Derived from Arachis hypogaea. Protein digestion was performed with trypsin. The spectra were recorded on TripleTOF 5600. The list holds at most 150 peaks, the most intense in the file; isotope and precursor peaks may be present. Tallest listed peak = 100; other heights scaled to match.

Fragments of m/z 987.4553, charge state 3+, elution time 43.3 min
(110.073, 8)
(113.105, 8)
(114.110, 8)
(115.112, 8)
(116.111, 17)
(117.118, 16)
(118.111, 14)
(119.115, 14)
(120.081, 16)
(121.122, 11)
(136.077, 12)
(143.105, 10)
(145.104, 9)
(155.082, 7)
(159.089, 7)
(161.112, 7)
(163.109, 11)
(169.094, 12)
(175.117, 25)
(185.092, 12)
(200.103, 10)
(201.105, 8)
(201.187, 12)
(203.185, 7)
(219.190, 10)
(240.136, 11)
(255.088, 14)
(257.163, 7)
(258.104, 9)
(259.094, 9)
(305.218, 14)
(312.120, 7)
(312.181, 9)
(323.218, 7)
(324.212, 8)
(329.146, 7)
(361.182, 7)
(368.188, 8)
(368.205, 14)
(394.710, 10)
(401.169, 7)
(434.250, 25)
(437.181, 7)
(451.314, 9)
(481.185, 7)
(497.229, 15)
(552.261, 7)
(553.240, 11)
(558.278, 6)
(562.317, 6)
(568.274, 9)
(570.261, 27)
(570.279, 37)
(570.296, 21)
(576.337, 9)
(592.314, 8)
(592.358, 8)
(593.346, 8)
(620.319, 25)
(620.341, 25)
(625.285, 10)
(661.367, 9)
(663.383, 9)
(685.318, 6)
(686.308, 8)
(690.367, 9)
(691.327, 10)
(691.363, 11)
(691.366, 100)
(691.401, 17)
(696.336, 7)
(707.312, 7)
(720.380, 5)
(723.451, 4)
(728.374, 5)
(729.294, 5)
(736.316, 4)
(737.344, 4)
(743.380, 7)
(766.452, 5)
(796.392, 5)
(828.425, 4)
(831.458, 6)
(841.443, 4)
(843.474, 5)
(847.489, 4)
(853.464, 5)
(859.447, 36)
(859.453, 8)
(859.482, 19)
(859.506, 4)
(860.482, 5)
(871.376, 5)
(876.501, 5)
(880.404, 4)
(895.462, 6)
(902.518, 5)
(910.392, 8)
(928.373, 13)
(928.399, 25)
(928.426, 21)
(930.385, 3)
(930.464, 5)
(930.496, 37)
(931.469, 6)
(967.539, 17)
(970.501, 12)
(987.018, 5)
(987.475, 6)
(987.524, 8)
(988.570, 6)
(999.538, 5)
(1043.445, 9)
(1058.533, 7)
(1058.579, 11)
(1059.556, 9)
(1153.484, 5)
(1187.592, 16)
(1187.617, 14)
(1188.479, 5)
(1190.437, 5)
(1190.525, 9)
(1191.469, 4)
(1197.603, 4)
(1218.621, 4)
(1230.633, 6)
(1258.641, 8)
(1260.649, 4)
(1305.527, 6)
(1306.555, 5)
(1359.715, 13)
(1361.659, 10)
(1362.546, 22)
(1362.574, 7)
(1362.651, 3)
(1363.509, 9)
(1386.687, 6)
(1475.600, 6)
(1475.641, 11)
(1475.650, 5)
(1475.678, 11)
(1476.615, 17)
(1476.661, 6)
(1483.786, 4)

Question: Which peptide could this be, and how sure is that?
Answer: [iTRAQ8plex]-EWAPAAQEAQVIGDFN[Deamidated]GWDGSNHR
Chance of being right: 99%
Could also be: none close

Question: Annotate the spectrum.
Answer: 175.12 is y1+, 312.18 is y2+, 570.28 is y5+, 685.32 is y6+, 871.38 is y7+, 928.40 is y8+, 1043.45 is y9+, 1190.53 is y10+, 1305.53 is y11+, 1362.55 is y12+, 1475.64 is y13+, 434.25 is b1+, 620.34 is b2+, 691.37 is b3+, 859.45 is b5+, 930.50 is b6+, 1058.58 is b7+, 1187.59 is b8+, 1258.64 is b9+, 1386.69 is b10+, 552.26 is y5-H2O+, 553.24 is y5-NH3+, 910.39 is y8-H2O+, 729.29 is y13-H2O++, 841.44 is b5-H2O+, 592.36 is a2+, 663.38 is a3+, 831.46 is a5+, 902.52 is a6+, 1230.63 is a9+, 987.48 is p+++, 240.14 is int APA, 329.15 is int AQE, 368.19 is int PAAQ, 497.23 is int PAAQE, 568.27 is int PAAQEA, 110.07 is imm H, 159.09 is imm W, 305.22 is intact tag, 113.11 is reporter ion, 114.11 is reporter ion, 115.11 is reporter ion, 116.11 is reporter ion, 117.12 is reporter ion, 118.11 is reporter ion, 119.12 is reporter ion, 121.12 is reporter ion

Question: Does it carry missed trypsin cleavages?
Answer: Count: 0.

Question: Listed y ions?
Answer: y1, y2, y5, y6, y7, y8, y9, y10, y11, y12 and y13.

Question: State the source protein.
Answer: 1,4-alpha-glucan-branching enzyme 1, chloroplastic/amyloplastic (Ahy_A08g037742, A0A445BRM6), residues 145 to 168 (other genes whose proteins hold it: 1).

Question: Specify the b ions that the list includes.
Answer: b1, b2, b3, b5, b6, b7, b8, b9 and b10.